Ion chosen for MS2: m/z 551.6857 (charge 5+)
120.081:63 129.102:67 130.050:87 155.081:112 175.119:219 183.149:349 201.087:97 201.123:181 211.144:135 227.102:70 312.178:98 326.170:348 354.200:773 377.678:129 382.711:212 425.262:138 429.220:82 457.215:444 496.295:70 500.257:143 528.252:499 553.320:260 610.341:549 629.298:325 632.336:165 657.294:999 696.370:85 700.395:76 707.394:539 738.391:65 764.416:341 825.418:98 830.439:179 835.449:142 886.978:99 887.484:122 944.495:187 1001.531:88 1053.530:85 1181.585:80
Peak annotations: 175.119 [y1 +R] | 312.178 [y2 +H] | 425.262 [y3 +L] | 496.295 [y4 +A] | 553.320 [y5 +G] | 610.341 [y6 +G] | 707.394 [y7 +P] | 354.200 [y7 2+] | 764.416 [y8 +G] | 382.711 [y8 2+] | 835.449 [y9 +A] | 830.439 [y18 2+] | 886.978 [y19 2+ +L] | 944.495 [y20 2+ +D] | 457.215 [b5] | 528.252 [b6 +A] | 657.294 [b7 +E] | 377.678 [b8 2+ +P] | 429.220 [a5] | 500.257 [a6] | 629.298 [a7] | 155.081 [internal GP] | 183.149 [internal PL-CO] | 201.087 [internal EA] | 201.123 [internal LS] | 211.144 [internal PL] | 227.102 [internal EP] | 326.170 [internal PLD] | 887.484 [y19 2+ M+1]
Peptide call: GRGGEAEPLDLSLRAGPGGEAGPGGALHR - confident, 99%
Formula: C115H188N40O39; Error: -1.3 ppm; Explained intensity: 89%; Bond coverage: 16 of 28; From protein: Zinc finger protein 219 (ZNF219, Q9P2Y4); Stretches of unproven order: G1-E5, S12-E20

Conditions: organism=Homo sapiens. Note that fragmentation was by HCD.